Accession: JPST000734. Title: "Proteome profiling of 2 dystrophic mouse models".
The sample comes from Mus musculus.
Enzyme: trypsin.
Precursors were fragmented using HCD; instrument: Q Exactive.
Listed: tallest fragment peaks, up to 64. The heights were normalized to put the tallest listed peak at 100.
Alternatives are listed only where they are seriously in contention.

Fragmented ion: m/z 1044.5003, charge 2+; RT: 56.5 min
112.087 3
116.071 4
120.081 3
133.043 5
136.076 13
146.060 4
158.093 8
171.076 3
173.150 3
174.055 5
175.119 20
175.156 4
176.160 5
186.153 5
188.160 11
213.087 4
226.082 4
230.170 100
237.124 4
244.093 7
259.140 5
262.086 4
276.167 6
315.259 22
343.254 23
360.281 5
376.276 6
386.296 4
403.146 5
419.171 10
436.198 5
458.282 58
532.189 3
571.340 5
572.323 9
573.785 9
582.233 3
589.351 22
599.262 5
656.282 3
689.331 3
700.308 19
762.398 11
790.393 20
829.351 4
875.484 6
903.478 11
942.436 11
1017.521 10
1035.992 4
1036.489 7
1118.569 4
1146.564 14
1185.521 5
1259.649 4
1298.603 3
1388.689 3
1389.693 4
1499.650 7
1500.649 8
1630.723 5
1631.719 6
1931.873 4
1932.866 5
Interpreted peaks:
175.119  y1 +R
276.167  y2 +T
436.198  y3 +C[+57.0215]
599.262  y4 +Y
700.308  y5 +T
829.351  y6 +E
942.436  y7 +L
1185.521  y9 +NE
1298.603  y10 +L
1630.723  y12 +NW[+31.9898]
343.254  b1 +[+229.1629]-L
458.282  b2 +D
572.323  b3 +N
790.393  b4 +W[+31.9898]
903.478  b5 +L
1017.521  b6 +N
1146.564  b7 +E
1259.649  b8 +L
1388.689  b9 +E
158.093  y1-NH3
259.140  y2-NH3
419.171  y3-NH3
582.233  y4-NH3
1499.650  y11-NH3
315.259  a1
762.398  a4
875.484  a5
1118.569  a7
1035.992  precursor-NH3++
226.082  internal NE-H2O
244.093  internal NE
262.086  internal C[+57.0215]T
112.087  imm(R-NH3)
133.043  imm(C(cam))
136.076  imm(Y)
230.170  cleaved tag
1036.489  precursor-NH3++ isotope
1389.693  b9 isotope
1500.649  y11-NH3 isotope
1631.719  y12 isotope
Interpretation: [+229.1629]-LDNW[+31.9898]LNELETYC[+57.0215]TR, good
Molecular formula: C87[13C]4H139N22[15N]O31S
Theoretical neutral mass: 2086.9833 Da
Bonds covered: 13 of 13
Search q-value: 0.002
From protein: Ras-related protein Rab-18 (Rab18, P35293)
Protein positions: 99-112